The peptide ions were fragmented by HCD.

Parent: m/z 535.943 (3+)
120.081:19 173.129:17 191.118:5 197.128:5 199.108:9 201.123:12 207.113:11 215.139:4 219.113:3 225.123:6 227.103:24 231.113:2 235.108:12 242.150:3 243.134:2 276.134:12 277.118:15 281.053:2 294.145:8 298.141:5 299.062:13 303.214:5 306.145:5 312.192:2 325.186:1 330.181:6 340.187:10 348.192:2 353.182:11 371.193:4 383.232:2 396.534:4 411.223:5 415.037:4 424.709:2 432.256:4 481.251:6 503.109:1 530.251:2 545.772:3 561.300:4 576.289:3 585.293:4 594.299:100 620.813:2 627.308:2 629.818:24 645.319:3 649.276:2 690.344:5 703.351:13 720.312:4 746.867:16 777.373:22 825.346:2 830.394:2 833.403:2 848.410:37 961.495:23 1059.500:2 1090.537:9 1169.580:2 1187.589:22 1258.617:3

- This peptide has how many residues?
  It has 14 residues.

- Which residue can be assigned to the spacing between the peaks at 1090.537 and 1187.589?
  Here the gap is 97.052, a match for proline (P) with its residue mass of 97.053.

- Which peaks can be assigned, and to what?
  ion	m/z
y10++	594.30
y7	848.41
int. PE	227.10
y11++	629.82
y8	961.50
y6	777.37
y10	1187.59
imm. F	120.08
a2	173.13
y13++	746.87
y12++	703.35
int. SF	235.11
b2	201.12
int. SF-CO	207.11
int. PEI	340.19
y9	1090.54
int. PE-CO	199.11
y8++	481.25
b3-H2O	330.18
int. EI-H2O	225.12
int. APE	298.14
int. APEI	411.22
int. FA-CO	191.12
y5	690.34
y2	303.21
int. SFA	306.15
y10-H2O++	585.29
y3	432.26
int. EI-CO	215.14
y4	561.30
y11	1258.62
y9++	545.77
b6	645.32
int. FA	219.11
int. EI	243.13
y7-H2O	830.39
y11-H2O++	620.81
b3	348.19
y7++	424.71
y10-H2O	1169.58
b6-H2O	627.31

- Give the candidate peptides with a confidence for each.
  ISFAPEIASEEERK 0.99

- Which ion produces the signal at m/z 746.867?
  Assignment for m/z 746.867: y13++, i.e. the last 13 residues (SFAPEIASEEERK), charge 2+.

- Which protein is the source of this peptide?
  Ribosyldihydronicotinamide dehydrogenase [quinone] (NQO2, P16083), residues 189 to 202.

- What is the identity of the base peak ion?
  The peak at m/z 594.299 comes from y10++, that is, the last 10 residues (PEIASEEERK), charge 2+.